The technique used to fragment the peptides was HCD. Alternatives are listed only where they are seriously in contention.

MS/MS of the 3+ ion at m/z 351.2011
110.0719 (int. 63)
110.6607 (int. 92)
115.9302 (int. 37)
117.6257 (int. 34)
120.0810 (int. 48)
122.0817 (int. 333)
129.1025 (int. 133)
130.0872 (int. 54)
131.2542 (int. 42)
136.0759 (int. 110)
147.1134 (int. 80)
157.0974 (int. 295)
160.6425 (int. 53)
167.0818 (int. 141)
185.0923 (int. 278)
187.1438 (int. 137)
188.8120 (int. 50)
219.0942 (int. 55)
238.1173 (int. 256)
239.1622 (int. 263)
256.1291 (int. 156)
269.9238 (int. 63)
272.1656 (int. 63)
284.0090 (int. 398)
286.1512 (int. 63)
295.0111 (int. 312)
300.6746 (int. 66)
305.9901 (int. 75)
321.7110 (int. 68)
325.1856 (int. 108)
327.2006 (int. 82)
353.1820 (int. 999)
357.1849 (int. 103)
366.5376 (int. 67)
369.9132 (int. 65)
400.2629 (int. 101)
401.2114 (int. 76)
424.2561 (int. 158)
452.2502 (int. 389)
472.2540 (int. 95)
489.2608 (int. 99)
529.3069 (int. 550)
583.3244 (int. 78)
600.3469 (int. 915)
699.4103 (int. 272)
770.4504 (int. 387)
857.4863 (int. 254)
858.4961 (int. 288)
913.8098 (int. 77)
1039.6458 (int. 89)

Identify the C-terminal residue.
Residue: lysine (K).

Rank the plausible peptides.
1) PPSAVAERPK (secure)

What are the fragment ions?
147.1134 = y1; 400.2629 = y3; 529.3069 = y4; 600.3469 = y5; 300.6746 = y5++; 699.4103 = y6; 770.4504 = y7; 857.4863 = y8; 353.1820 = b4; 452.2502 = b5; 129.1025 = y1-H2O; 130.0872 = y1-NH3; 583.3244 = y5-NH3; 325.1856 = a4; 424.2561 = a5; 157.0974 = int(PS-CO); 167.0818 = int(PS-H2O); 185.0923 = int(PS); 238.1173 = int(PSA-H2O); 256.1291 = int(PSA); 286.1512 = int(ER); 357.1849 = int(AER)